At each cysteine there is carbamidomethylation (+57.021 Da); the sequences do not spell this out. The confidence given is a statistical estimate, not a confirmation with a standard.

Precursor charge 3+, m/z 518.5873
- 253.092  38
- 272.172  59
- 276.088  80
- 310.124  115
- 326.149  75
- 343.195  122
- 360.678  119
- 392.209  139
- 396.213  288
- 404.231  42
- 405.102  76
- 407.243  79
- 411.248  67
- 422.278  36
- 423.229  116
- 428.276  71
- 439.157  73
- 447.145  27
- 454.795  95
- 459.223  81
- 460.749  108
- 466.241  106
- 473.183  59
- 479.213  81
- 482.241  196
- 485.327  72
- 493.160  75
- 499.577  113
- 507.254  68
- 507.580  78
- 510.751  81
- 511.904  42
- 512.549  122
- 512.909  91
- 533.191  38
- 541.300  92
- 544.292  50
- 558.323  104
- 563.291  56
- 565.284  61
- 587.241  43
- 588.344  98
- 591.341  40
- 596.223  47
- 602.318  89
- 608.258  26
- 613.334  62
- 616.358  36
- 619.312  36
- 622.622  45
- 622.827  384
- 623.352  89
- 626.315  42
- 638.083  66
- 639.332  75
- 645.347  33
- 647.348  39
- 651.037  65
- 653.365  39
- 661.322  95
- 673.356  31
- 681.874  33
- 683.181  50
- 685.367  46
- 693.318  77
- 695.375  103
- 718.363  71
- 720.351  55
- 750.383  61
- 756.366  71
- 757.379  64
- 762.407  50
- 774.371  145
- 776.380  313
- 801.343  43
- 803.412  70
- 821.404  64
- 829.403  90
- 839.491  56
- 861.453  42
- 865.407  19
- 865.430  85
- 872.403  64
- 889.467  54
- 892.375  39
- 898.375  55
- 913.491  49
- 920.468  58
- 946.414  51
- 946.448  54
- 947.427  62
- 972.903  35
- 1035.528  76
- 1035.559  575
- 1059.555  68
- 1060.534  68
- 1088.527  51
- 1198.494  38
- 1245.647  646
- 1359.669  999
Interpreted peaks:
272.172: y2
428.276: y3
591.341: y4
396.213: y6²⁺
482.241: y8²⁺
622.827: y11²⁺
1359.669: y12
892.375: b9
411.248: y3-NH3
645.347: y5-NH3
946.448: y8-NH3
565.284: y10-H2O²⁺
512.909: p-NH3³⁺
Candidates:
1. GHDPALGDEAYRPR, 0.99
Modified residues: none; Calculated mass: 1552.7383 Da; Bonds covered: 8 of 13; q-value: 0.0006; Protein match: Calcineurin-like phosphoesterase domain-containing protein (CHLRE_17g718800v5, A0A2K3CQ45); Location: 34-47; Taxon: Chlamydomonas reinhardtii; Neutral mass: 1552.740 Da

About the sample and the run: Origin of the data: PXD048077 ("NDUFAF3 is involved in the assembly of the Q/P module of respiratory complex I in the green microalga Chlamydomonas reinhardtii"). The biological source of the sample is Chlamydomonas reinhardtii. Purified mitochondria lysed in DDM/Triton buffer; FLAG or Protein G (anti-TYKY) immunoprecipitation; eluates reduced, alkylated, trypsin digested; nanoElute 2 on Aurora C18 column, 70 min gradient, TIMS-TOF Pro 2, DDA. Recorded for this sample: material: purified mitochondria; extract: immunoprecipitation eluate. Protein cleavage by trypsin. The spectra were recorded on Q Exactive.